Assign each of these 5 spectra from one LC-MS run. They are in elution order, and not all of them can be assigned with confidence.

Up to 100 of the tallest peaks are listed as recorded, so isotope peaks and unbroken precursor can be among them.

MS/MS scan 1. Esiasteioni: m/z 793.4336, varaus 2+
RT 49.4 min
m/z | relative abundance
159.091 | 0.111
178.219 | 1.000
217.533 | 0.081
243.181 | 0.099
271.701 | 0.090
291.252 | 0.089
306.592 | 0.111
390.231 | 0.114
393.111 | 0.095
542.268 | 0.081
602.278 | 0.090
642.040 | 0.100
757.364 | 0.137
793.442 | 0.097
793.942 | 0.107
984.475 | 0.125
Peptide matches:
1) IIYIVHDEVK(gg)DK [leaning, 80%]
2) IIYIVHDEVKDK(gg) [doubtful, 10%]
Positional isomers that this scan does not fully resolve.
Protein match: Proteasome subunit alpha type-3 (PSMA3, P25788)
Annotated peaks (first sequence): b3 (390.231), y8^2+ (542.268), y7 (984.475)

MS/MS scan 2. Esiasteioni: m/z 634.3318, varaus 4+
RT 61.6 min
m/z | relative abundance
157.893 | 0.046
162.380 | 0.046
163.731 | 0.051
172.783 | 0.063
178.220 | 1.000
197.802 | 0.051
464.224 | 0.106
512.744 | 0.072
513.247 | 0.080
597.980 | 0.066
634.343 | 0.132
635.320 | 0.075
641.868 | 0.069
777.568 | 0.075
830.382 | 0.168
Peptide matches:
1) RIQK(gg)ELADITLDPPPNC(cam)SAGPK [tentative, 60%]
Annotated peaks: y9^2+ (464.224), y10^2+ (512.744), y10^2+ 13C (513.247), b10^2+ (641.868), y8 (830.382)

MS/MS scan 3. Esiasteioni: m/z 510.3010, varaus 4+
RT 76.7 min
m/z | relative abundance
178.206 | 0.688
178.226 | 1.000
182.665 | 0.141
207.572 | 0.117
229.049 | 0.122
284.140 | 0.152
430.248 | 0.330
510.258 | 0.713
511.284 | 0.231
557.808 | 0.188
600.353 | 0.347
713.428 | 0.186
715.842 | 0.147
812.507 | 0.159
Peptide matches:
1) RAVQK(gg)TSDLIVLGLPWK [fairly confident, 90%]
Theoretical neutral mass: 2037.1735 Da; Error: +0.7 ppm; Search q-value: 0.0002; Protein match: TAR DNA-binding protein 43 (TARDBP, Q13148)
Annotated peaks: y3 (430.248), y5 (600.353), y6 (713.428), y7 (812.507)

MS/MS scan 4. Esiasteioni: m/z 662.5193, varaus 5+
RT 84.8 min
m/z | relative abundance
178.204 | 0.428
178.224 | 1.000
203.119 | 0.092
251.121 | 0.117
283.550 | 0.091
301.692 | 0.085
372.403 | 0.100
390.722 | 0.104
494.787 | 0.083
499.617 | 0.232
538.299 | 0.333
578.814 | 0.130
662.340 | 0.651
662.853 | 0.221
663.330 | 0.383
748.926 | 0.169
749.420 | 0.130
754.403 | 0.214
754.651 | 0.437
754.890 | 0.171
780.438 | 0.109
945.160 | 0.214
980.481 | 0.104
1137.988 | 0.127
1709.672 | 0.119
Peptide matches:
1) AALDC(cam)STSHLDEFYSDPHAVAGALK(gg)SYLR [tentative, 60%]
Annotated peaks: y5^2+ (390.722), y13^3+ (499.617), y4 (538.299), y13^2+ (748.926), y5 (780.438)

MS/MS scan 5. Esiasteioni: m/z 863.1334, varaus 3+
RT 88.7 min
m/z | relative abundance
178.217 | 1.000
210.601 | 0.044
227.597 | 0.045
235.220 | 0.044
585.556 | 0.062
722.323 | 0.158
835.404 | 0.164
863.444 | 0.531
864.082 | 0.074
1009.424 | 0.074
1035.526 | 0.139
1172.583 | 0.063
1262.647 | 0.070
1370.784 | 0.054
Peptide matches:
1) ITK(gg)LQNLDALTNLTVLSMQSNR [tentative, 60%]
Annotated peaks: y6 (722.323), y7 (835.404), y9 (1035.526), y11 (1262.647)

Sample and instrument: The sample was sourced from Homo sapiens. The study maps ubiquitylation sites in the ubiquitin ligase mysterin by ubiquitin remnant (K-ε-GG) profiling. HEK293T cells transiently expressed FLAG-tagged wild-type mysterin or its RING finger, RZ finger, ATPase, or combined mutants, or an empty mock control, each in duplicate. Sample details: strain: HEK293T; material: cells; genotype: mysterin RING finger and RZ finger mutant (H4014N/H4509A) overexpression; extract: K-ε-GG ubiquitin remnant peptide enrichment. Cleaved with trypsin. Instrument = Orbitrap Fusion Lumos; fragmentation = HCD.